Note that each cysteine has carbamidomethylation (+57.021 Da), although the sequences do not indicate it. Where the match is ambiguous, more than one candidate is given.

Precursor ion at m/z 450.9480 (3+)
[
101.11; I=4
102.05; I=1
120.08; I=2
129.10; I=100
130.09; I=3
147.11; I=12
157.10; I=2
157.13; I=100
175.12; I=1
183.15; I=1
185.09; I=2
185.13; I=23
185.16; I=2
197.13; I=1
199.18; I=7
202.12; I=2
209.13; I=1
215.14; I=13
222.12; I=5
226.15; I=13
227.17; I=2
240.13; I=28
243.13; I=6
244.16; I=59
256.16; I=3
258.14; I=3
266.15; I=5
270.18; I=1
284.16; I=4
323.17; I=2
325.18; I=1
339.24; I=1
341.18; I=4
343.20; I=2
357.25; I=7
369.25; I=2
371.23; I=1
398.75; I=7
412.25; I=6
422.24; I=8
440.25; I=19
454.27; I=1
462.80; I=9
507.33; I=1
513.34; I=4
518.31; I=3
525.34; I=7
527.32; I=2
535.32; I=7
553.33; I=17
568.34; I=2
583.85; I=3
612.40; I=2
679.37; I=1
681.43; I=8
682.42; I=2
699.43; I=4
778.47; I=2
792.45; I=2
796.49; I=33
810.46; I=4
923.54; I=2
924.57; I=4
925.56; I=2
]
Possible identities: {"ALIEKPSVGVIPK": "99%"}
Modified residues: none | Molecular formula: C63H111N15O17 | Monoisotopic mass: 1349.8282 Da | Mass error: -4.5 ppm | Intensity explained: 90% | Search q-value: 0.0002 | Protein match: Type II secretion system core protein G (gspG, A0A0K2GCE2) | Position in protein: 107-119 | Protein's organism: Nitrospira moscoviensis
Labelled peaks:
* 147.11 = y(1)
* 244.16 = y(2)
* 357.25 = y(3)
* 513.34 = y(5)
* 612.40 = y(6)
* 699.43 = y(7)
* 796.49 = y(8)
* 398.75 = y(8)(2+)
* 924.57 = y(9)
* 462.80 = y(9)(2+)
* 527.32 = y(10)(2+)
* 583.85 = y(11)(2+)
* 185.13 = b(2)
* 129.10 = y(1)-H2O
* 130.09 = y(1)-NH3
* 226.15 = y(2)-H2O
* 339.24 = y(3)-H2O
* 681.43 = y(7)-H2O
* 682.42 = y(7)-NH3
* 778.47 = y(8)-H2O
* 518.31 = y(10)-H2O(2+)
* 157.13 = a(2)
* 157.10 = int VG
* 185.09 = int PS
* 199.18 = int LI-CO
* 215.14 = int IE-CO
* 227.17 = int LI
* 240.13 = int EK-H2O
* 243.13 = int IE
* 256.16 = int VGV
* 258.14 = int EK
* 266.15 = int PSV-H2O
* 270.18 = int GVI
* 284.16 = int PSV
* 341.18 = int PSVG
* 369.25 = int VGVI
* 371.23 = int IEK
* 412.25 = int KPSV
* 440.25 = int PSVGV
* 553.33 = int PSVGVI
* 101.11 = imm(K)
* 102.05 = imm(E)

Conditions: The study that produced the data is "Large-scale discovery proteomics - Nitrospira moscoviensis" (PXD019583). Sample organism: Nitrospira moscoviensis. Sample conditions: run type: fraction series; strain: M-1; genome: NZ_CP011801.1; material: cells; medium: NOB mineral salts medium with nitrite; setting: membrane bioreactor, steady state; extract: soluble protein fraction, high pH reversed-phase fractionated; fraction: high pH fraction 5. Proteins were cut into peptides with trypsin. Run on Q Exactive.